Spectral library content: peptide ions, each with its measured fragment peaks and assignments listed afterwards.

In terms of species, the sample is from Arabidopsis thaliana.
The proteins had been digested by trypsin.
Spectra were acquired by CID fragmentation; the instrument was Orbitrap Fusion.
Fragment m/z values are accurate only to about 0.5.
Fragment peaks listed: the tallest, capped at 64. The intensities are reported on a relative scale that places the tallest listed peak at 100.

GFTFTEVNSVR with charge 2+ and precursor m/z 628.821
288.2|5 [b3-H2O]
306.2|6 [b3]
324.9|4
361.2|11 [y3]
371.1|9
391.3|4
417.2|5
435.2|8 [b4-H2O]
452.2|5
475.2|11 [y4]
497.0|6
513.9|5
514.2|7
514.9|16
515.2|11
515.5|4
517.8|4
519.1|4
527.0|23 [y9^2+]
536.2|5
536.8|4
537.3|11
553.4|4
554.2|5
565.3|11
565.7|4
571.8|4
574.1|5
574.5|7 [y5]
575.5|6
585.5|4
587.8|31
590.0|4
592.9|6
593.2|4
594.2|8
594.9|4
595.6|7
596.3|12
596.8|5
602.8|6
605.6|6
606.0|11
609.3|11
610.1|20
610.5|7
611.1|100
612.0|39
612.7|4
615.9|5
619.3|21
620.0|90 [prec-H2O^2+]
620.5|31
620.9|4
643.2|4
683.4|7 [b6]
703.6|8 [y6]
758.0|8
782.6|9 [b7]
801.0|7
804.5|13 [y7]
835.6|4
847.4|4
951.7|11 [y8]
P(correct): 99%

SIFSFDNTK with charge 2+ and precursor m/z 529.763
173.2|20 [a2]
173.6|4
196.9|4
201.1|28 [b2]
228.1|4
348.2|8 [b3]
362.2|4 [y3]
388.2|10
391.8|4
410.8|4
412.8|7
414.9|5
415.9|24
429.7|29 [y7^2+]
435.2|5 [b4]
443.4|4
473.2|4
477.3|8
480.0|7
480.3|54
480.9|17
484.3|4
488.9|6
494.1|7
495.4|8
502.8|5
503.3|9
510.0|5
510.6|4
511.1|13
511.9|84
512.8|6
513.2|3
515.4|8
517.2|4
517.6|5
518.2|9
520.2|5
520.8|47 [prec-H2O^2+]
521.3|10
522.9|4
523.7|7
581.1|5
583.6|4
616.4|7
617.6|4
624.3|10 [y5]
625.4|4 [y5 M+1]
628.4|7
671.6|7
699.0|5
711.3|15 [y6]
711.6|15
712.4|4
731.5|5
732.5|7
763.5|18
764.6|4
830.5|4
831.6|6
858.5|100 [y7]
859.4|30 [y7 M+1]
862.5|8
862.8|5
P(correct): 98%

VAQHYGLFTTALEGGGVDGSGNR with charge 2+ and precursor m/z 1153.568
490.3|69 [y5]
646.0|17
769.6|25 [y16^2+]
815.0|51
818.3|39 [y9]
837.9|18
848.6|25
849.1|23
850.4|25
875.4|30 [y10]
876.4|19 [y10 M+1]
907.2|22
916.6|27 [b8]
978.9|16
982.1|23
1004.5|90 [y11]
1021.4|17
1028.5|26
1030.0|29
1030.6|18
1033.6|24
1034.2|26
1034.8|35
1038.8|27
1039.7|21
1040.6|27
1052.2|21
1058.7|17
1060.0|34
1062.9|17
1071.7|31
1072.0|24
1081.8|18
1086.5|23
1087.0|22
1096.3|76
1096.7|100
1097.3|21
1103.8|19
1110.9|47
1115.0|25
1117.7|27
1118.3|18
1118.6|30 [b10]
1121.0|36
1121.4|64
1123.7|31
1126.5|32
1136.0|75
1136.3|50
1171.7|30 [b11-H2O]
1189.8|23 [b11]
1369.6|23
1391.0|20
1391.9|16
1470.3|30
1515.9|23
1537.7|28 [y16]
1538.7|42
1589.7|26
1708.1|19
1733.3|17
1799.1|22
1871.0|17 [y19]
P(correct): 99%

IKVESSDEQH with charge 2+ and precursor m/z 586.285
242.4|15 [b2]
267.1|6 [y2-NH3]
299.6|8
310.3|11
323.7|5
325.3|6
370.0|7
384.1|6
412.4|5
455.1|5
455.8|5
458.3|14
458.7|7
469.5|5
472.1|23
472.9|14
473.4|9
490.5|7
491.0|6
496.9|8
511.9|9
526.4|15
528.4|6
529.3|11
529.6|5
530.4|7
534.0|5
534.5|7
541.1|6
542.3|9
543.4|5
546.0|7
550.5|9
551.1|14
553.3|5
553.7|14
554.8|10
557.4|5 [b5]
563.8|11
564.6|10
566.4|18
567.0|6
567.8|32
568.3|29
568.8|53
569.4|100
570.6|16
576.4|5
576.9|6
577.4|39 [prec-H2O^2+]
577.8|76
578.4|7
597.3|6 [y5-H2O]
604.0|6
759.5|5 [b7]
769.3|6
805.9|5
808.5|5
832.4|5
878.7|8
891.2|7
930.5|43 [y8]
931.7|5 [y8 M+1]
1016.7|6
P(correct): 95%